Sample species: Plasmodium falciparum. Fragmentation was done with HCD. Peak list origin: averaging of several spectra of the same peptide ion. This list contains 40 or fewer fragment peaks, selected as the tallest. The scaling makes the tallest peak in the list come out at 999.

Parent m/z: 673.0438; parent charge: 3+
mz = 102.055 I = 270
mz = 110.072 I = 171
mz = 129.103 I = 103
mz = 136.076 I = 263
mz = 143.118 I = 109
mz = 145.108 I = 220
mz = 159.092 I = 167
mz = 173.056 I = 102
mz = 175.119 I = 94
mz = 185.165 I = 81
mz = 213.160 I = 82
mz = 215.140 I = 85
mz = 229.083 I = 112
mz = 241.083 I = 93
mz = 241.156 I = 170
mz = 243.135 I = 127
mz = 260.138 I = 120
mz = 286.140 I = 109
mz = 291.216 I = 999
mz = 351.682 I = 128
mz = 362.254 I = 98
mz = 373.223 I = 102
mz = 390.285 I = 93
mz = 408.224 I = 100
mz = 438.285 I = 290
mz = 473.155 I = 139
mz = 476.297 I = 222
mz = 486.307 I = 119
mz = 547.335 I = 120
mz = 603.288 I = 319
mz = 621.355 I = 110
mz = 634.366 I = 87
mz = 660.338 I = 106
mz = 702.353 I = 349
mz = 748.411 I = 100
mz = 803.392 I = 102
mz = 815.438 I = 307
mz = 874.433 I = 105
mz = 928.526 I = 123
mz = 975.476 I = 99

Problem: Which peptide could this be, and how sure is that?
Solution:
- [+144.1021]-ETNNVIIVLENSAGQK[+144.1021] [99%]

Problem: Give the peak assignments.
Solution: 291.216 y1, 702.353 b5, 603.288 b4, 815.438 b6, 102.055 imm(E), 476.297 y3, 145.108 whole tag, 928.526 b7, 547.335 y4, 748.411 y6, 634.366 y5

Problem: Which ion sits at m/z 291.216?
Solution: That's y1 at m/z 291.216, in other words the last residue (K), charge 1+.

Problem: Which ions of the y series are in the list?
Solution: y1, y3, y4, y5 and y6.